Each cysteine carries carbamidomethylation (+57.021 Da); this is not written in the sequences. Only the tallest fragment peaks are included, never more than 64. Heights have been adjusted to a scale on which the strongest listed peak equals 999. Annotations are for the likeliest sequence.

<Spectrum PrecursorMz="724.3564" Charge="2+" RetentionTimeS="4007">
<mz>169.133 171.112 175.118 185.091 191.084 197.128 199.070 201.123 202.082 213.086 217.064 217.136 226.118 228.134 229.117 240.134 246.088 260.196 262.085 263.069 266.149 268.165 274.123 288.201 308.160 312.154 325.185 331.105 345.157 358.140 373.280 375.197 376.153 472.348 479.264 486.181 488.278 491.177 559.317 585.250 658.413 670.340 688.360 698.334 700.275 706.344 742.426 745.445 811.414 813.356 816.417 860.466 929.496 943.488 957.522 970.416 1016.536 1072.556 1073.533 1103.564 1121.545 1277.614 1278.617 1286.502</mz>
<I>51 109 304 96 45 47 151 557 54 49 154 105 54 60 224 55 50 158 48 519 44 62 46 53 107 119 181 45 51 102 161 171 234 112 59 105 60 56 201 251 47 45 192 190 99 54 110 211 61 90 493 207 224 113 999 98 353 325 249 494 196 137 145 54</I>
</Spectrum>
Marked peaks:
m/z 260.196: y2
m/z 373.280: y3
m/z 472.348: y4
m/z 745.445: y7
m/z 860.466: y8
m/z 957.522: y9
m/z 479.264: y9++
m/z 1072.556: y10
m/z 229.117: b2
m/z 376.153: b3
m/z 491.177: b4
m/z 312.154: b3-CH4SO
m/z 358.140: b3-H2O
m/z 201.123: a2
m/z 486.181: int. PDTGD
m/z 585.250: int. PDTGDV
Leading candidate: DLM[Oxidation]DPDTGDVILK, almost certain
Formula: C61H102N14O24S
Share of listed intensity explained: 38%
Protein match: DNA-directed RNA polymerase subunit beta (rpoB, A0A0K2GAJ6)
Protein positions: 995-1007
Measured neutral mass: 1446.698 Da
Stretches of unproven order: D1-L2, T7-D9, L12-K13

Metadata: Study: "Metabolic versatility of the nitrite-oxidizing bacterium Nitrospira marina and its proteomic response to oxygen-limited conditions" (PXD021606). Sample organism: Nitrospira marina Nb-295. Filtered fixed cells lysed in SDS buffer; tube-gel trypsin digestion with reduction/alkylation; nanoLC C18 160 min gradient on Q Exactive Orbitrap, data-dependent top 15 MS/MS, m/z 380-1580. Recorded for this sample: strain: Nb-295; material: cells. Protein cleavage by trypsin. Note that the instrument was Q Exactive.